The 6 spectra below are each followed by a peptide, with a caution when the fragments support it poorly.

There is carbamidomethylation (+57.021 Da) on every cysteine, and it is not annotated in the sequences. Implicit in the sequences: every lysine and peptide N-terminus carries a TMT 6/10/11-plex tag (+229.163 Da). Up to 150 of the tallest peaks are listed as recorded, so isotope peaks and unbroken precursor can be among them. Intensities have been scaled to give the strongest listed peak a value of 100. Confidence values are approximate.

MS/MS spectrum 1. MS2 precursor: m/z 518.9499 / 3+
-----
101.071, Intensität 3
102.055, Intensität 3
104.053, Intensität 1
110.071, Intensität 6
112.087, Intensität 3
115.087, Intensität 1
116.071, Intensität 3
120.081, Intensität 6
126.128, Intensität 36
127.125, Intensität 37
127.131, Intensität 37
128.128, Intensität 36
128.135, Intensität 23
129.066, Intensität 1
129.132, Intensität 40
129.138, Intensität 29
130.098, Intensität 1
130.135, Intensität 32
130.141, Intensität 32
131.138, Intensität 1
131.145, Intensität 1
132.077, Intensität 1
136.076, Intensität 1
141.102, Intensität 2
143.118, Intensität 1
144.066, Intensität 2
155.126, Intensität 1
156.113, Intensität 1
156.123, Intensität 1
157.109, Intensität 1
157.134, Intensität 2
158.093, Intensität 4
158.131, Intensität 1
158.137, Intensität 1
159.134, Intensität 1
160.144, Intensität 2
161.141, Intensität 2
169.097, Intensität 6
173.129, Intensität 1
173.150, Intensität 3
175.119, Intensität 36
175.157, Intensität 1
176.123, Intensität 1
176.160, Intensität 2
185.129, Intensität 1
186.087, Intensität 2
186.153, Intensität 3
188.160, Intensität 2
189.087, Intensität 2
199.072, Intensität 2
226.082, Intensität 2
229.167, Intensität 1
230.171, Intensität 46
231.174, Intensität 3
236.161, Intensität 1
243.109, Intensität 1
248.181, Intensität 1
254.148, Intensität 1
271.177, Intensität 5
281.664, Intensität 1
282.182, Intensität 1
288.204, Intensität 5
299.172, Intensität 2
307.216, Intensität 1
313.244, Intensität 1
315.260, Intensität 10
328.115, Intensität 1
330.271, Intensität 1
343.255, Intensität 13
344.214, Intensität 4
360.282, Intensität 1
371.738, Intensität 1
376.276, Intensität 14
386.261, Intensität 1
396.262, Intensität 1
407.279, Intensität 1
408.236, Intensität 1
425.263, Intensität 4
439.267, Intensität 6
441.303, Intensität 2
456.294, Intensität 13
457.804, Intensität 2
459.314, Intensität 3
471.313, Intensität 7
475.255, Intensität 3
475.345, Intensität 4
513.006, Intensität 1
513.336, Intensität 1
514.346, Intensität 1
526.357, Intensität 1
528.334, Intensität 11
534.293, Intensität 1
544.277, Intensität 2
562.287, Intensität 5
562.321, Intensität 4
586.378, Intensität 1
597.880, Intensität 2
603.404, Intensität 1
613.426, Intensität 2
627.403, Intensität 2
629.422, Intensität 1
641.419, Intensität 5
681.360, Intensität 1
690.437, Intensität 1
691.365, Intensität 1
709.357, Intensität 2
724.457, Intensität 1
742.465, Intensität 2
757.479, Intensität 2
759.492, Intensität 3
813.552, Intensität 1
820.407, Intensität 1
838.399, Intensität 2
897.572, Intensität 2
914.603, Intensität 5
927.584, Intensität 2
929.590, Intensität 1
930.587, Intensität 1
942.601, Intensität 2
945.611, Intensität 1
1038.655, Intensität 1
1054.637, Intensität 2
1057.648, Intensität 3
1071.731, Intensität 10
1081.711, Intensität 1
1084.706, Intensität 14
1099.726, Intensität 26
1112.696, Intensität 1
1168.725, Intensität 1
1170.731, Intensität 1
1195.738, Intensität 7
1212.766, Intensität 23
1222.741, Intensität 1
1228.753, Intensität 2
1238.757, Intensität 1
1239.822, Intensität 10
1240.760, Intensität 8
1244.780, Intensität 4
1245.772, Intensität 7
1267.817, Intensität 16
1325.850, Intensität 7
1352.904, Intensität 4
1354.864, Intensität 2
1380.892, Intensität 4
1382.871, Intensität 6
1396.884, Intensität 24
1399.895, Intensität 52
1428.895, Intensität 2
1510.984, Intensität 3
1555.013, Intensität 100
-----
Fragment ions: {"101.07": "imm Q", "102.06": "imm E", "104.05": "imm M", "120.08": "imm F", "126.13": "tag reporter", "127.13": "tag reporter", "127.13": "tag reporter", "128.13": "tag reporter", "128.14": "tag reporter", "129.13": "tag reporter", "129.14": "tag reporter", "130.14": "tag reporter", "130.14": "tag reporter", "131.14": "tag reporter", "131.15": "tag reporter", "230.17": "intact tag", "231.17": "intact tag isotope", "344.21": "b1", "376.28": "y1", "475.26": "b2", "475.35": "y2", "534.29": "a3", "544.28": "b3-H2O", "562.29": "b3", "586.38": "y3-NH3", "603.40": "y3", "681.36": "a4", "709.36": "b4", "838.40": "b5"}
Proposed peptide: NMSFENQVK, 90%
Precursor error: +0.1 ppm | Cleavages seen: 8 of 8

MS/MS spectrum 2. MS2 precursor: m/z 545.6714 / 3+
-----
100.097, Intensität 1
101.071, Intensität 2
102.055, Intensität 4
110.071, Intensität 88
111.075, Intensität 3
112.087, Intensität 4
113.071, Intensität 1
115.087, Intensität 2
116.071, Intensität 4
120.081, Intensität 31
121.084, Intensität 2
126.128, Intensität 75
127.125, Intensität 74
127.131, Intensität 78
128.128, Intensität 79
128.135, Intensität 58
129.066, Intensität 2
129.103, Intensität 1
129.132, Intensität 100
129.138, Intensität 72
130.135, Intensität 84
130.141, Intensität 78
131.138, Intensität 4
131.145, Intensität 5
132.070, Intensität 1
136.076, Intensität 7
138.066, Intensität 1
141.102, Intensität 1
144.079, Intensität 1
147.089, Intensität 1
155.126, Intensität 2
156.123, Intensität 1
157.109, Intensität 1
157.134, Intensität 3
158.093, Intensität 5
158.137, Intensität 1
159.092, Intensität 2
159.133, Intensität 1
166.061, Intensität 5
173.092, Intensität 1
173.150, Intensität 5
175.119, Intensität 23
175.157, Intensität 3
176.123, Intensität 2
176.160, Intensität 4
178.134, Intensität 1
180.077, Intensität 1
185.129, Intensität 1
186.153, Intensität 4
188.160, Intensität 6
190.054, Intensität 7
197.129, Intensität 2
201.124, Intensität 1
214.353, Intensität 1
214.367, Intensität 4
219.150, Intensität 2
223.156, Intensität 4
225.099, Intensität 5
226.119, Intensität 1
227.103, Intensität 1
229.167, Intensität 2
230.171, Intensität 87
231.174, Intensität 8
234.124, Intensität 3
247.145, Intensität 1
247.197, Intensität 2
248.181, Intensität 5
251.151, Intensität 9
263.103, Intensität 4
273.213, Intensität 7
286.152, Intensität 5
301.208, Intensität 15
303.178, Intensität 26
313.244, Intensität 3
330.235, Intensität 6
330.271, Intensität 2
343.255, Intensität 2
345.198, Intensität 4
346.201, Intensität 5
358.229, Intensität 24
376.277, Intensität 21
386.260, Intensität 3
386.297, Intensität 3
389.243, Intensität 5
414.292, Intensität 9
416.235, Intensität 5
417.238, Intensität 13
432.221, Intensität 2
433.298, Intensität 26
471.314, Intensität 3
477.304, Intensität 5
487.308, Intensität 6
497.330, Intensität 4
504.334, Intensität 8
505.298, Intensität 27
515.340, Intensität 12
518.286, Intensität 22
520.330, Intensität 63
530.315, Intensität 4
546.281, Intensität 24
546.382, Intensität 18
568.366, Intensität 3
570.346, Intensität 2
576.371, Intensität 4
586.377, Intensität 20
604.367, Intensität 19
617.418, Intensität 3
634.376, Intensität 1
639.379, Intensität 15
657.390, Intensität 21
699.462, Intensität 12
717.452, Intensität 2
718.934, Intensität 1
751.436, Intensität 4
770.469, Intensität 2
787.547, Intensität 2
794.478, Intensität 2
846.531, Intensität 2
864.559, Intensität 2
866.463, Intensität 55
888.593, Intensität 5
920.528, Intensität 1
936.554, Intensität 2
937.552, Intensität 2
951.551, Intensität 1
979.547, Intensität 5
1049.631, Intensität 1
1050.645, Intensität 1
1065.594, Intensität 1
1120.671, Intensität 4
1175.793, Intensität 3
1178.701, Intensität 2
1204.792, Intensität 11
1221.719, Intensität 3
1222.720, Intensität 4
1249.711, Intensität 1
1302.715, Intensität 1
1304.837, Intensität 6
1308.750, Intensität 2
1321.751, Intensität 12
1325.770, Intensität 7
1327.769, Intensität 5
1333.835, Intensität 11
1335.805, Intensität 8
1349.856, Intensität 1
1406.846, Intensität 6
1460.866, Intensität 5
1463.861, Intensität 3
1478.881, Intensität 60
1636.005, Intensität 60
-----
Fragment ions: {"101.07": "imm Q", "102.06": "imm E", "112.09": "imm R-NH3", "120.08": "imm F", "121.08": "imm F isotope", "126.13": "tag reporter", "127.13": "tag reporter", "127.13": "tag reporter", "128.13": "tag reporter", "128.14": "tag reporter", "129.13": "tag reporter", "129.14": "tag reporter", "130.14": "tag reporter", "130.14": "tag reporter", "131.14": "tag reporter", "131.15": "tag reporter", "157.11": "y1-H2O", "158.09": "y1-NH3", "175.12": "y1", "176.12": "y1 isotope", "230.17": "intact tag", "231.17": "intact tag isotope", "273.21": "a1", "286.15": "y2-NH3", "301.21": "b1", "303.18": "y2", "386.30": "a2", "414.29": "b2", "432.22": "y3", "497.33": "b3-H2O", "515.34": "b3", "568.37": "b4-H2O", "586.38": "b4", "699.46": "b5", "846.53": "b6", "936.55": "y5", "937.55": "y5 isotope", "1049.63": "y6", "1120.67": "y7", "1221.72": "y8", "1222.72": "y8 isotope"}
Proposed peptide: ALTALFKEQR, 99%
Precursor error: +0.2 ppm | Cleavages seen: 9 of 9

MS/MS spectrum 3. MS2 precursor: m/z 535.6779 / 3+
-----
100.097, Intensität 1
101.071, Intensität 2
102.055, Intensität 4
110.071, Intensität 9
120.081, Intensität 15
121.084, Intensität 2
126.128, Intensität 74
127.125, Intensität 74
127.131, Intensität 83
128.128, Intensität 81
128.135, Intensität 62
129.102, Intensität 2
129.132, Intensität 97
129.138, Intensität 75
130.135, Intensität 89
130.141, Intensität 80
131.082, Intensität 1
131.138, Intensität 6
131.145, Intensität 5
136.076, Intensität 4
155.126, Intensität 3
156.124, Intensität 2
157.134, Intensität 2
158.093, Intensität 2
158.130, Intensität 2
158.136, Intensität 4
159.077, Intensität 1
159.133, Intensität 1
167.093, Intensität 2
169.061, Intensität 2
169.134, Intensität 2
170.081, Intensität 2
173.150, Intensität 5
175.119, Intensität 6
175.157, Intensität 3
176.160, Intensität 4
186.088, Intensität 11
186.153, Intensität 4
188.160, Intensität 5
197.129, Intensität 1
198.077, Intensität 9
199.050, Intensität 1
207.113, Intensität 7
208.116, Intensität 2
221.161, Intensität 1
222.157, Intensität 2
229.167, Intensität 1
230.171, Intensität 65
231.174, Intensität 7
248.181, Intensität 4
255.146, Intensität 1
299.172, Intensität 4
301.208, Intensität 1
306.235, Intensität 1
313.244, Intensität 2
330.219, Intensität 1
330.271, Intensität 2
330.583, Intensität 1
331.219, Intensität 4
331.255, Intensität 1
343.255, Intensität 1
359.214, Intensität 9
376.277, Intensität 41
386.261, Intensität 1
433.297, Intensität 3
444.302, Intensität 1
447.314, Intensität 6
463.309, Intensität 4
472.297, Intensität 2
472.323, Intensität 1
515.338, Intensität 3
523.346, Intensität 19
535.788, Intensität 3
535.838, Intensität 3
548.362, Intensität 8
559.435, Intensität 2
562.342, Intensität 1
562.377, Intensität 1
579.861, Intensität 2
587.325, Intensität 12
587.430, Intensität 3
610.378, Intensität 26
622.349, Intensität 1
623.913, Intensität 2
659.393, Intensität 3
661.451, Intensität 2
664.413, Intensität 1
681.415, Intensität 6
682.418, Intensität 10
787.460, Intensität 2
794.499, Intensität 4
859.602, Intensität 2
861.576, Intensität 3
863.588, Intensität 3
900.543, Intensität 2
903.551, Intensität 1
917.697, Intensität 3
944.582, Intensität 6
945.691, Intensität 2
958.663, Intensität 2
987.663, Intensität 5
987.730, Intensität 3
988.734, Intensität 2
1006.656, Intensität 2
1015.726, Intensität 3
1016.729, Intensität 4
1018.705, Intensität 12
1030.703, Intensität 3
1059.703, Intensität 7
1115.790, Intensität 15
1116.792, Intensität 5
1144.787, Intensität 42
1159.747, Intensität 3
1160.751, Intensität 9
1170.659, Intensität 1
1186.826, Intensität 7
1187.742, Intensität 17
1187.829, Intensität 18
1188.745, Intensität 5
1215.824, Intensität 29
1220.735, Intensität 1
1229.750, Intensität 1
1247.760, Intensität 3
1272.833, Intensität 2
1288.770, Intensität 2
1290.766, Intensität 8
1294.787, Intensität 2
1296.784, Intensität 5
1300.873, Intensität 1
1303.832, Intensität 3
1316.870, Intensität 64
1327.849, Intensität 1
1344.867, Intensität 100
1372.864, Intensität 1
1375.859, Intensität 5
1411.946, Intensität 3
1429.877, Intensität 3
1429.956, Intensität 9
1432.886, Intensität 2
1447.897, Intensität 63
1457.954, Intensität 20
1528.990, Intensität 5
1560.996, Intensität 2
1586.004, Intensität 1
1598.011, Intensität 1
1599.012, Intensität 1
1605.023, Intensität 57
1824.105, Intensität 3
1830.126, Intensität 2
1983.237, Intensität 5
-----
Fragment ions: {"102.06": "imm E", "126.13": "tag reporter", "127.13": "tag reporter", "127.13": "tag reporter", "128.13": "tag reporter", "128.14": "tag reporter", "129.13": "tag reporter", "129.14": "tag reporter", "130.14": "tag reporter", "130.14": "tag reporter", "131.14": "tag reporter", "131.15": "tag reporter", "230.17": "intact tag", "231.17": "intact tag isotope", "331.22": "a1", "359.21": "b1", "376.28": "y1", "444.30": "a2", "447.31": "y2", "472.30": "b2", "548.36": "y3", "579.86": "b6++", "587.33": "b3", "623.91": "y7++", "661.45": "y4", "944.58": "b4", "1018.71": "y5", "1229.75": "b7", "1605.02": "parent"}
Proposed peptide: ELDKITAK, 90%
Precursor error: +0.1 ppm | Cleavages seen: 7 of 7

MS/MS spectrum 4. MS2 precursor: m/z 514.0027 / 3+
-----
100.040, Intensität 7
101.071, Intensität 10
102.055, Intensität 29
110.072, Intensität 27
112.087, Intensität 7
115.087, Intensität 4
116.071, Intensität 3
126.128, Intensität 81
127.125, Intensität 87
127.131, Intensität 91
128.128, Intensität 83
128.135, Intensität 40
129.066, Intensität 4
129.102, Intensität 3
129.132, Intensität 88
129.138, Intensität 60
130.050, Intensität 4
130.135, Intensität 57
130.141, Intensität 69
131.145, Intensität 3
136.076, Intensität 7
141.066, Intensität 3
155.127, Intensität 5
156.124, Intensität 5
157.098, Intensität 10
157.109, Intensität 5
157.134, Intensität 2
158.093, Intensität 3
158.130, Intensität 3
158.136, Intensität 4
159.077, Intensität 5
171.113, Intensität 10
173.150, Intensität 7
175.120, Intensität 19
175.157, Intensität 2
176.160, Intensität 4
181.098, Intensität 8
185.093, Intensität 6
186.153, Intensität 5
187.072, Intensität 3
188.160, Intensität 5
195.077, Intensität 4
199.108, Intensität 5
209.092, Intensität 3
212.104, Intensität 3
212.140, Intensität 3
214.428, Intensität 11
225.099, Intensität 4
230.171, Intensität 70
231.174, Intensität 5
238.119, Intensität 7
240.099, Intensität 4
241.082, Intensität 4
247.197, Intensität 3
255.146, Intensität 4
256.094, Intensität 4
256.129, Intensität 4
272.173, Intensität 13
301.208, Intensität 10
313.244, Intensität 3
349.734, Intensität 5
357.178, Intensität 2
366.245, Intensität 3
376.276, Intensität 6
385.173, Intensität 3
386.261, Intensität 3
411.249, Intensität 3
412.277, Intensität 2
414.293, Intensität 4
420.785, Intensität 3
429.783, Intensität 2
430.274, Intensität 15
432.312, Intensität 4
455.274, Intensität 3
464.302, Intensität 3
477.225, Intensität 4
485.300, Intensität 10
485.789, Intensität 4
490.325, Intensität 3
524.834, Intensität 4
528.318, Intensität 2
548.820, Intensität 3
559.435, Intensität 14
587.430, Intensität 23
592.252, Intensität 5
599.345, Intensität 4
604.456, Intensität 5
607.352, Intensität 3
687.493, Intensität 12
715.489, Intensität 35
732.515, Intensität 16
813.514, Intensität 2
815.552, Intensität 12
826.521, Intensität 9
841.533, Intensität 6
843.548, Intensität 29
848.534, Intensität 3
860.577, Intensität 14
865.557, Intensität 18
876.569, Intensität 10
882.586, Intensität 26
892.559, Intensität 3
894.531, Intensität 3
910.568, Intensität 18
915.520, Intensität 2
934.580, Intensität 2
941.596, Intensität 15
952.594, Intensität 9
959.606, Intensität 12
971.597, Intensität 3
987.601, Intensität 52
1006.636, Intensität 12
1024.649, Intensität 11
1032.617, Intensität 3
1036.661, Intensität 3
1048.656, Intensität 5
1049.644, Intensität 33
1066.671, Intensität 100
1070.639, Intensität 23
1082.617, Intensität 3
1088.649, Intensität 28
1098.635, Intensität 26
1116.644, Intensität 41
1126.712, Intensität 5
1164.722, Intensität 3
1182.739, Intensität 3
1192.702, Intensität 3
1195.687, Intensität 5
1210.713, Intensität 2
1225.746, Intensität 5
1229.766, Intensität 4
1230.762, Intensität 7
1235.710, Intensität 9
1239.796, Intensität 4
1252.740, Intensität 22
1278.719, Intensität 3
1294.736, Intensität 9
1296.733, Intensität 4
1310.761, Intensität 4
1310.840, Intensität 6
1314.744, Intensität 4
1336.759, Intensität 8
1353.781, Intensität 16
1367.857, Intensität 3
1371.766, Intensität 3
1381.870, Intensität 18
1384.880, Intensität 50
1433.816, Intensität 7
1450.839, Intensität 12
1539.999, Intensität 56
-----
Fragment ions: {"110.07": "imm H", "126.13": "tag reporter", "127.13": "tag reporter", "127.13": "tag reporter", "128.13": "tag reporter", "128.14": "tag reporter", "129.13": "tag reporter", "129.14": "tag reporter", "130.14": "tag reporter", "130.14": "tag reporter", "131.15": "tag reporter", "230.17": "intact tag", "231.17": "intact tag isotope", "301.21": "b1", "376.28": "y1", "414.29": "b2", "490.33": "y2", "1126.71": "y6", "1164.72": "b7", "1239.80": "y7", "1540.00": "parent"}
Proposed peptide: AIAAKHNK, 75%

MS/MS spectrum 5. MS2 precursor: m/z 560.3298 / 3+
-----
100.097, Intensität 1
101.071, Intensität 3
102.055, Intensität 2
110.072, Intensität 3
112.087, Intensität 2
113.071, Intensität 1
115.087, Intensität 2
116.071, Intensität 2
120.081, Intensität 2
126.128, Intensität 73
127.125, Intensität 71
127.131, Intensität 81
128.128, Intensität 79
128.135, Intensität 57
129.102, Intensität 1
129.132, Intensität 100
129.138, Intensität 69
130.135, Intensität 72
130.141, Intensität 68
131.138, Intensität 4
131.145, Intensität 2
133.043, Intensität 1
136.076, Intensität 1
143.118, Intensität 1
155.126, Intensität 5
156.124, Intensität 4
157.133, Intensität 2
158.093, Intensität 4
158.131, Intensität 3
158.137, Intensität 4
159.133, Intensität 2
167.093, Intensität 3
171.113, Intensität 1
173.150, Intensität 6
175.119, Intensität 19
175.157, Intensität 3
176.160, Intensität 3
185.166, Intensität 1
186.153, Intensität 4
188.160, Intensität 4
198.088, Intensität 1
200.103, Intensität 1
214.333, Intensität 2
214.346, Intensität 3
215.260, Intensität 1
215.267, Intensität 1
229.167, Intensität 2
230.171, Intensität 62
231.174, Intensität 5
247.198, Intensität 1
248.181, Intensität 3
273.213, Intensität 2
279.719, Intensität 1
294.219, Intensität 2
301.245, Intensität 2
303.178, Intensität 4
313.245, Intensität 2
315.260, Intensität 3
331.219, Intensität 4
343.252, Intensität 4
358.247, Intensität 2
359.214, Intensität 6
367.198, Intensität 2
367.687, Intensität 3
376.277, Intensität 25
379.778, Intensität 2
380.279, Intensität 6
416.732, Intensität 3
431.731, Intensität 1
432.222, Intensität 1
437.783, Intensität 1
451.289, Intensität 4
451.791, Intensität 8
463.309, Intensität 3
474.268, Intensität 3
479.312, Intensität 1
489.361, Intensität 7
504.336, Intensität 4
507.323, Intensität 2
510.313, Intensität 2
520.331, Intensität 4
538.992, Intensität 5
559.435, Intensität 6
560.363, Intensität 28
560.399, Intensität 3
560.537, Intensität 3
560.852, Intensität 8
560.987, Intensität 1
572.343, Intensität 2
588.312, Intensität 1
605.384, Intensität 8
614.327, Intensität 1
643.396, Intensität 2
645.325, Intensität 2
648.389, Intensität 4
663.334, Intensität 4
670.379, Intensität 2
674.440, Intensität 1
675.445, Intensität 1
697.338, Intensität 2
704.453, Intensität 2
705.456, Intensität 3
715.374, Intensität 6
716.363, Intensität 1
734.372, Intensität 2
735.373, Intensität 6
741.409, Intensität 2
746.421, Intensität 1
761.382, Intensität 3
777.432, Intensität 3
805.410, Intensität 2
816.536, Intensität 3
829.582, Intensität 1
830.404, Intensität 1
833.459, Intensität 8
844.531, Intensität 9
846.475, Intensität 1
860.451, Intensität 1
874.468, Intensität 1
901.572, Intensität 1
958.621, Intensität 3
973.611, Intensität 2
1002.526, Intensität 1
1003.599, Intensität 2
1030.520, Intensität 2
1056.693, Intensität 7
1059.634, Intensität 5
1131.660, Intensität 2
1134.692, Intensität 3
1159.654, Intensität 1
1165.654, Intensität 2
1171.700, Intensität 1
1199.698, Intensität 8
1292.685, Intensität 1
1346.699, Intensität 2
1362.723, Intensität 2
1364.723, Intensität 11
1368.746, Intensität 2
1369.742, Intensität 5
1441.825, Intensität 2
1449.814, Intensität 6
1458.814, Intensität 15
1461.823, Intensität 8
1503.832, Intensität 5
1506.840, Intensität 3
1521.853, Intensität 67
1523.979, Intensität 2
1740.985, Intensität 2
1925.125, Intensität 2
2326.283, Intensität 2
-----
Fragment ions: {"101.07": "imm Q", "102.06": "imm E", "126.13": "tag reporter", "127.13": "tag reporter", "127.13": "tag reporter", "128.13": "tag reporter", "128.14": "tag reporter", "129.13": "tag reporter", "129.14": "tag reporter", "130.14": "tag reporter", "130.14": "tag reporter", "131.14": "tag reporter", "131.15": "tag reporter", "230.17": "intact tag", "231.17": "intact tag isotope", "331.22": "a1", "359.21": "b1", "376.28": "y1", "463.31": "y2", "520.33": "y3", "648.39": "y4", "777.43": "y5", "1131.66": "a5", "1134.69": "y6", "1159.65": "b5"}
Proposed peptide: EWKEQGSK, 90%
Precursor error: +1.0 ppm | Cleavages seen: 7 of 7

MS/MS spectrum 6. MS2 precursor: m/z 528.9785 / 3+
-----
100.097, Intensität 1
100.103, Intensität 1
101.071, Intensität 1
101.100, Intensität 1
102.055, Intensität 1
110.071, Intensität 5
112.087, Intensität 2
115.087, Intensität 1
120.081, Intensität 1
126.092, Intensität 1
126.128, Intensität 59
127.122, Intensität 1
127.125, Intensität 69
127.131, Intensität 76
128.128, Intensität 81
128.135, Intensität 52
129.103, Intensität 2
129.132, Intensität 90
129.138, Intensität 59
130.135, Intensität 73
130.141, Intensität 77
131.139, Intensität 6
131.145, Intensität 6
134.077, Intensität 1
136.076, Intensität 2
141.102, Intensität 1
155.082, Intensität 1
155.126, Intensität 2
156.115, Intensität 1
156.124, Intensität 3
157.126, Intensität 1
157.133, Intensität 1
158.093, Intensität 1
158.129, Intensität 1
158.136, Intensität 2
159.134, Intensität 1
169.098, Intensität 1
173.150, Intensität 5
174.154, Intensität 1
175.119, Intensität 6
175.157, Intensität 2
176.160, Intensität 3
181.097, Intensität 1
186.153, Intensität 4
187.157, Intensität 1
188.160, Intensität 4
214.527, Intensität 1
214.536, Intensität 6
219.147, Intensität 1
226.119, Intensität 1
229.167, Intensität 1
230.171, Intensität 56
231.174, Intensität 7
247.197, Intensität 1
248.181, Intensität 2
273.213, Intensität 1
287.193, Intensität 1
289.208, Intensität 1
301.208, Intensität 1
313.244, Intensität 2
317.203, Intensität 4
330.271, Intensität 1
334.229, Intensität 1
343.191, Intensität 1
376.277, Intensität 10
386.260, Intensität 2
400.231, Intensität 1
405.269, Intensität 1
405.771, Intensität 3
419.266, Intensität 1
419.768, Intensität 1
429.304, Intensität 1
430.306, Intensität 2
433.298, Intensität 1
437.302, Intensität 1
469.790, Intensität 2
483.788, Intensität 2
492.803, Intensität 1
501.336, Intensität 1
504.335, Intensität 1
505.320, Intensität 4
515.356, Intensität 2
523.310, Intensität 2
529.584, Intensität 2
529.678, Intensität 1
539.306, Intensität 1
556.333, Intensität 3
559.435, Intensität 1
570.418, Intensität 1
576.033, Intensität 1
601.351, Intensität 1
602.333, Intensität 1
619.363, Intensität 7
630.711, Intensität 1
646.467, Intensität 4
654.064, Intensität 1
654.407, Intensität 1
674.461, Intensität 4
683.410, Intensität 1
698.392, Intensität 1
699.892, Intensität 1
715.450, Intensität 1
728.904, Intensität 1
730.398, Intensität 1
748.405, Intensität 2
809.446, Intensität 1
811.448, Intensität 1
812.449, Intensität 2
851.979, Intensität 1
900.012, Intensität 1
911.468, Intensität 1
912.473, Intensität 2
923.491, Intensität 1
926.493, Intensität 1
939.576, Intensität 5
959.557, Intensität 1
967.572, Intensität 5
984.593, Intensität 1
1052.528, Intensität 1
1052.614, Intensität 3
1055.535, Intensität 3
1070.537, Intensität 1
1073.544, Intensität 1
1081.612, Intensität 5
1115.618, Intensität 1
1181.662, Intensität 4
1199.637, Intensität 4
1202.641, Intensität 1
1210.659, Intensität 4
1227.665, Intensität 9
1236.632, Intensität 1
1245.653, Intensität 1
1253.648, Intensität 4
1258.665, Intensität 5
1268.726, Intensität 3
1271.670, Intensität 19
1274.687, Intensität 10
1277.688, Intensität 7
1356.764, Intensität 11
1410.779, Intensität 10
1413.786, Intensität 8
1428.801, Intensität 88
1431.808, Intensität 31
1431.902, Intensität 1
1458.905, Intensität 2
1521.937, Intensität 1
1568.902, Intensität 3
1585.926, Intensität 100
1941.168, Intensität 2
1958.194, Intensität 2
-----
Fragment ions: {"102.06": "imm E", "126.13": "tag reporter", "127.12": "tag reporter", "127.13": "tag reporter", "127.13": "tag reporter", "128.13": "tag reporter", "128.14": "tag reporter", "129.13": "tag reporter", "129.14": "tag reporter", "130.14": "tag reporter", "130.14": "tag reporter", "131.14": "tag reporter", "131.15": "tag reporter", "136.08": "imm Y", "230.17": "intact tag", "231.17": "intact tag isotope", "289.21": "a1", "317.20": "b1", "376.28": "y1", "419.27": "b3++", "419.77": "b3++ isotope", "483.79": "b4++", "505.32": "y2", "601.35": "y3-H2O", "602.33": "y3-NH3", "619.36": "y3", "646.47": "a2", "674.46": "b2", "730.40": "y4-H2O", "748.41": "y4", "911.47": "y5", "1268.73": "y6"}
Proposed peptide: SKYENEK, 90%
Precursor error: +0.6 ppm | Cleavages seen: 6 of 6

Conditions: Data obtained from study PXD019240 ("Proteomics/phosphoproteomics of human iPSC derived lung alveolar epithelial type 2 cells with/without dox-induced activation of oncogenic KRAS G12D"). The sample derives from Homo sapiens. The protease used was trypsin. Acquisition instrument: Q Exactive HF-X. The software merged each recognised isotope cluster into one peak at charge 1.